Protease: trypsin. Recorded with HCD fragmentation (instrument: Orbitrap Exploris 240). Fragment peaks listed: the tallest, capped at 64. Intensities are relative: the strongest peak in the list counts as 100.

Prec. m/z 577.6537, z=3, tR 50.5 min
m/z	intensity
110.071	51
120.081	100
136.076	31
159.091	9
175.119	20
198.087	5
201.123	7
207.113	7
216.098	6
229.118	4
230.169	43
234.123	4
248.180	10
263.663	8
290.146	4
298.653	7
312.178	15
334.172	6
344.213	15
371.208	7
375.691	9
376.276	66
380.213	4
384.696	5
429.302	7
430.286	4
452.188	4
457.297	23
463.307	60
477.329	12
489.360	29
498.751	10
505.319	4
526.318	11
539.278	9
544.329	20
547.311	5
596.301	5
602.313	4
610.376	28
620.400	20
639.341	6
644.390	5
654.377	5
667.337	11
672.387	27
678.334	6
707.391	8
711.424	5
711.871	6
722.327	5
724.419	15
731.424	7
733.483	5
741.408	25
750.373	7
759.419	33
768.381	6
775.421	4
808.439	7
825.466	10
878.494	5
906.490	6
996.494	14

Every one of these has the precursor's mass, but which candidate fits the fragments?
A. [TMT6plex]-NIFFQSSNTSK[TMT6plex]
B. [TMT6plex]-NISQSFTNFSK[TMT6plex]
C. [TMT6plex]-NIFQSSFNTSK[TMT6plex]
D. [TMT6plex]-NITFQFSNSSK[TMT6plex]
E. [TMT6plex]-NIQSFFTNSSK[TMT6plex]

Choice B ([TMT6plex]-NISQSFTNFSK[TMT6plex]). b and y ions matched in the spectrum: 4 for A, 11 for B, 6 for C, 4 for D and 5 for E.

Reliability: 0.99
Identified fragments: 120.081 = immonium F, 198.087 = internal SQ-H2O, 201.123 = internal IS, 216.098 = internal SQ, 230.169 = intact tag, 344.213 = b1, 376.276 = y1, 429.302 = a2, 457.297 = b2, 463.307 = y2, 526.318 = b3-H2O, 544.329 = b3, 610.376 = y3, 644.390 = a4, 654.377 = b4-H2O, 672.387 = b4, 707.391 = y4-NH3, 724.419 = y4, 731.424 = a5, 741.408 = b5-H2O, 759.419 = b5, 808.439 = y5-NH3, 825.466 = y5, 878.494 = a6, 906.490 = b6